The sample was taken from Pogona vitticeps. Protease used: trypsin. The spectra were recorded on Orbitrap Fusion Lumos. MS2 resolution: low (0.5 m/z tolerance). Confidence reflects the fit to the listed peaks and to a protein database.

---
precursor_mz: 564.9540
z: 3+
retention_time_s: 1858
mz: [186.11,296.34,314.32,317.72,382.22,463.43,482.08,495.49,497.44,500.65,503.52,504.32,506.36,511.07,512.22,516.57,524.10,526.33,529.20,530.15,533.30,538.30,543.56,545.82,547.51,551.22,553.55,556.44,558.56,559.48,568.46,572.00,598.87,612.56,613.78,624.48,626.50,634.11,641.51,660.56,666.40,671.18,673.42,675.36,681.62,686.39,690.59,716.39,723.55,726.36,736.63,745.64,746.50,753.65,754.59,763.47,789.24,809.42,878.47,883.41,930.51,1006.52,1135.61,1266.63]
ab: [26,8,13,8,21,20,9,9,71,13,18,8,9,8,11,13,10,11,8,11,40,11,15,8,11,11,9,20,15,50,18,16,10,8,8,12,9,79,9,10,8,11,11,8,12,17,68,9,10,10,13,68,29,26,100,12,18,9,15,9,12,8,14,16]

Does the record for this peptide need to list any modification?
No modifications to list.

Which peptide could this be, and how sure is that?
GKQIMEQDEHPRPK
Confidence: very high

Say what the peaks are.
{"186.11": "b2+", "314.32": "b3+", "317.72": "y5++", "382.22": "y3-H2O+ or y6++", "497.44": "y4+", "503.52": "y12+++ or y8++", "516.57": "b13+++", "568.46": "y9++", "598.87": "b10++", "634.11": "y10++", "690.59": "y11++", "716.39": "b12-H2O++", "754.59": "y12++", "763.47": "y6+", "878.47": "y7+", "930.51": "b8+", "1006.52": "y8+", "1135.61": "y9+", "1266.63": "y10+"}

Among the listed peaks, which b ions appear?
b2, b3, b8, b10 and b13.

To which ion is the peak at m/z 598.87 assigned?
mz=598.87; ion=b10++; description=the first 10 residues (GKQIMEQDEH), charge 2+